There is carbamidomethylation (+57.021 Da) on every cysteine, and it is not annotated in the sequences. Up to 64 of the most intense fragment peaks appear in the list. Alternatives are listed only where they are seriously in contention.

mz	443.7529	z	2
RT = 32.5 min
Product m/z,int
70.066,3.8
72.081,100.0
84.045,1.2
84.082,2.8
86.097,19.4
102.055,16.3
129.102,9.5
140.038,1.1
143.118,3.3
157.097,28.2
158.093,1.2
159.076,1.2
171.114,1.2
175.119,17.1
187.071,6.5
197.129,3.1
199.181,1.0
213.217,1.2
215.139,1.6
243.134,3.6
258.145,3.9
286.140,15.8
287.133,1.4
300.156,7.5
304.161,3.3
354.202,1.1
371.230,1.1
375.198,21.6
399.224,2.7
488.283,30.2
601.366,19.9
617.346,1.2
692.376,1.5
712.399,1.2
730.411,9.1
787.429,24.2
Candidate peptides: {"VGELLAER": "99%"}
Formula: C38H67N11O13; Calculated mass: 885.4920 Da; Error: -0.8 ppm; Intensity explained: 94%; Cleavages seen: 7 of 7; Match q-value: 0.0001; From protein: 50S ribosomal protein L18 (rplR, A0ACD4B450); Location: 76-83; Neutral mass: 885.491 Da; Order not fixed by the main ion series: none
Fragment ions: 72.081: imm. V; 84.045: imm. E-18; 86.097: imm. L/I; 102.055: imm. E; 129.102: a2; 157.097: b2; 158.093: y1-17; 159.076: int. GE-28; 175.119: y1; 187.071: int. GE; 215.139: int. EL-28; 243.134: int. EL; 258.145: a3; 286.140: b3; 287.133: y2-17; 300.156: int. GEL; 304.161: y2; 371.230: a4; 375.198: y3; 399.224: b4; 488.283: y4; 601.366: y5; 730.411: y6; 787.429: y7

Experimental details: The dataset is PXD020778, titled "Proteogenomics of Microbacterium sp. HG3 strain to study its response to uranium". The sample was obtained from Microbacterium sp. Conditions of this sample: strain: HG3. The proteins underwent trypsin digestion. Data were collected on Q Exactive HF.